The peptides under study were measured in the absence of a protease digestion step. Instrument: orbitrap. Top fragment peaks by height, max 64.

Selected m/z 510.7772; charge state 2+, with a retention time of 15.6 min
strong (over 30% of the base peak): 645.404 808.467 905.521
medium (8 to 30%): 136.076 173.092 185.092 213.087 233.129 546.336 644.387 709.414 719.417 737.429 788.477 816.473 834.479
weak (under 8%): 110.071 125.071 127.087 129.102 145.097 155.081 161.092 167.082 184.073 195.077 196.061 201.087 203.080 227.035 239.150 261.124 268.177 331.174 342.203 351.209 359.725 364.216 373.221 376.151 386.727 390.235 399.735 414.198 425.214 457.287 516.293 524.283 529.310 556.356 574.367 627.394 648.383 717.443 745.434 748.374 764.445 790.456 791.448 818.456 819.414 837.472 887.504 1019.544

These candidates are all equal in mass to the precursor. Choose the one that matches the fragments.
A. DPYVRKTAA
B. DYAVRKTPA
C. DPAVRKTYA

The answer is A. How many b and y ions does each candidate match? 8 for A, 1 for B and 4 for C.

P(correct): 99%
Interpreted peaks: {"136.076": "immonium Y", "145.097": "int(TA-CO)", "155.081": "int(TA-H2O)", "161.092": "y2", "173.092": "int(TA)", "185.092": "a2", "195.077": "b2-H2O", "213.087": "b2", "233.129": "int(PY-CO)", "261.124": "int(PY)", "376.151": "b3", "390.235": "y4", "457.287": "int(RKTA)", "516.293": "int(PYVR)", "529.310": "y5-NH3", "546.336": "y5", "627.394": "y6-H2O", "644.387": "int(PYVRK)", "645.404": "y6", "745.434": "int(PYVRKT)", "790.456": "y7-H2O", "791.448": "y7-NH3", "808.467": "y7", "887.504": "y8-H2O", "905.521": "y8"}
Probable co-eluting peptide: AEASHVSRY, 2+, precursor 510.25. Ions: b2 201.087, y3 425.214, y4 524.283, y6 748.374, y7 819.414